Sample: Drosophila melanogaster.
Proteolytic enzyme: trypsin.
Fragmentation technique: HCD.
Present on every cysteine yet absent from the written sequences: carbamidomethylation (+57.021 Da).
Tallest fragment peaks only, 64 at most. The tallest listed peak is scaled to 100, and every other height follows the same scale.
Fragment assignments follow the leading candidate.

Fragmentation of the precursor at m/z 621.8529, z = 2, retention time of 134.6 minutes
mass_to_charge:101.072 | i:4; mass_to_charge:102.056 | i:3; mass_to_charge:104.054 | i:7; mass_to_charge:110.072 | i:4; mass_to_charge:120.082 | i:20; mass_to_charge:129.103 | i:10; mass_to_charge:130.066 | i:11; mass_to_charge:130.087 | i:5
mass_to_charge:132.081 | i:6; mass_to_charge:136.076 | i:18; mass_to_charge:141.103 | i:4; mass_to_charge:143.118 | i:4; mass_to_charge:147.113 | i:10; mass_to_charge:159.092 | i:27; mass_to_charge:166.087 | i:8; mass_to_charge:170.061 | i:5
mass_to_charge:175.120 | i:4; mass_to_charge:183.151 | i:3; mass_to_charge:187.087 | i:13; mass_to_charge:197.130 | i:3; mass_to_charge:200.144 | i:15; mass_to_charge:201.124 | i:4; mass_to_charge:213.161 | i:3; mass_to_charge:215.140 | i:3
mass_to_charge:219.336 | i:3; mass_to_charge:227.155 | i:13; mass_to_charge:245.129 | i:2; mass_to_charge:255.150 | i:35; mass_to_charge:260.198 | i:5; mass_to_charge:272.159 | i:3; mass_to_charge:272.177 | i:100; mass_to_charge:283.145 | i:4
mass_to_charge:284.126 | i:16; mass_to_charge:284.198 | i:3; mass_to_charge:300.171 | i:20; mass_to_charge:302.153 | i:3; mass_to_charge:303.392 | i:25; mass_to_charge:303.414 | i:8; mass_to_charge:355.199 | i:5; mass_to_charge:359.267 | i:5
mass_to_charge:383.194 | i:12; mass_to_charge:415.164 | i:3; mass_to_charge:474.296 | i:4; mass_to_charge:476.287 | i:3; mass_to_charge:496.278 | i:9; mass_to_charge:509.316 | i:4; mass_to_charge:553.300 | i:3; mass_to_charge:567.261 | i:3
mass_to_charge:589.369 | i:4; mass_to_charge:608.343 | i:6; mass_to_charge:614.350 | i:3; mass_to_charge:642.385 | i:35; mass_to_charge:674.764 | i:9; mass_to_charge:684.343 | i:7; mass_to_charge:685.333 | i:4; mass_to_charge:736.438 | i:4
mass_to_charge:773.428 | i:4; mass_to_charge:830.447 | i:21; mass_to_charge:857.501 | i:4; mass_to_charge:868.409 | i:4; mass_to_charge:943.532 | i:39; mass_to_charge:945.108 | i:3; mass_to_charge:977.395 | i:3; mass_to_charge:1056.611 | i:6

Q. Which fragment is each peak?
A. 147.113 -> y1 +K; 260.198 -> y2 +L; 359.267 -> y3 +V; 474.296 -> y4 +D; 642.385 -> y6 +PA; 773.428 -> y7 +M; 830.447 -> y8 +G; 943.532 -> y9 +L; 1056.611 -> y10 +I; 300.171 -> b2 +WI; 129.103 -> y1-H2O; 130.087 -> y1-NH3; 272.177 -> a2; 213.161 -> internal VL; 284.126 -> internal PAD; 284.198 -> internal ILG; 302.153 -> internal LGM; 383.194 -> internal PADV; 415.164 -> internal MPAD; 496.278 -> internal PADVL; 104.054 -> immonium M; 159.092 -> immonium W

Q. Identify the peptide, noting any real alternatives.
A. WILGMPADVLK
Confidence: 99%
Could also be: none

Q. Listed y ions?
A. y1, y2, y3, y4, y6, y7, y8, y9 and y10.

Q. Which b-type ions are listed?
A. b2.